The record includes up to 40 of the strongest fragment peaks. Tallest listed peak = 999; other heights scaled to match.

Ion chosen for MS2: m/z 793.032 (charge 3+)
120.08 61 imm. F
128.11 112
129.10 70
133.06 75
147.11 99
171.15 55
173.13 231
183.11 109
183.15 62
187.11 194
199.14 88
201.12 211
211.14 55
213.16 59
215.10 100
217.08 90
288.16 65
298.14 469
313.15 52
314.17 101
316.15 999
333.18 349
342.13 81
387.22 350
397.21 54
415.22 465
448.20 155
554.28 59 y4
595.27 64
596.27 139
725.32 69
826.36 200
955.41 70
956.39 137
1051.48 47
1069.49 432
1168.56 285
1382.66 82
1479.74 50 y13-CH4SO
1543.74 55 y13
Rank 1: DC[+57.0215]PSQFVPTNM[+15.9949]AVNFVQHNR
How sure: possible, 60%
Other candidates: EKHTDNSQLWAENVDNWYK - unlikely, 10%
Precursor neutral mass: 2376.074 Da

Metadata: Organisms in this study: Spodoptera frugiperda and Trichoplusia ni. Recorded for this sample: strain: Sf21; material: cells; extract: tryptic peptides, high pH reversed-phase prefractionated; method: MaxQuant Andromeda peak list, HCD FTMS. Cleavage enzyme: trypsin. These are deconvoluted peaks, so an ion of higher charge, the precursor included, can appear at its 1+ m/z.